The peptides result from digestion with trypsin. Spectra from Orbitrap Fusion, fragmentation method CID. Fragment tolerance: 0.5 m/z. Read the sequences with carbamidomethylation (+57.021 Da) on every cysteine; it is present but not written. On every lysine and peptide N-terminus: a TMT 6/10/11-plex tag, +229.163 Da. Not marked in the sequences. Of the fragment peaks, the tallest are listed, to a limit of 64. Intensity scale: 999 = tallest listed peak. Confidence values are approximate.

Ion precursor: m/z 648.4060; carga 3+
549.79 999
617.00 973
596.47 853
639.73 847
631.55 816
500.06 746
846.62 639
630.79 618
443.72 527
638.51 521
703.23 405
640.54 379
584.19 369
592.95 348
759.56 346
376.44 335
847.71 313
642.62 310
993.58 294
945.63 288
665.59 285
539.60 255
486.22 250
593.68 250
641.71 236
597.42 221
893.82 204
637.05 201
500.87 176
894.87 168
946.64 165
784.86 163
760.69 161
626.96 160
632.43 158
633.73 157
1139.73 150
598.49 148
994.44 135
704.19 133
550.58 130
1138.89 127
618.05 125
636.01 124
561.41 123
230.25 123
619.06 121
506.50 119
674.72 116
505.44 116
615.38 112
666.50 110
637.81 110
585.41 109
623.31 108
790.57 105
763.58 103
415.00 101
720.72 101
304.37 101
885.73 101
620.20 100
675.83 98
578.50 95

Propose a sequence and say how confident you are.
KVAAGIVSYGYK, probability 99%

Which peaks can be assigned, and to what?
376.44 = y1; 415.00 = b4++; 443.72 = b5++; 500.06 = b6++; 539.60 = y2; 549.79 = b7++; 578.50 = y3-H2O; 584.19 = b8-H2O++; 592.95 = b8++; 596.47 = y3; 597.42 = y3 isotope; 642.62 = p-H2O+++; 665.59 = b9-H2O++; 674.72 = b9++; 703.23 = b10++; 759.56 = y4; 760.69 = y4 isotope; 784.86 = b11++; 846.62 = y5; 847.71 = y5 isotope; 885.73 = b5; 945.63 = y6; 946.64 = y6 isotope

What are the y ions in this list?
y1, y2, y3, y4, y5 and y6.

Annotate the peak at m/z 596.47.
What appears at m/z 596.47 is y3, namely the last 3 residues (GYK), charge 1+.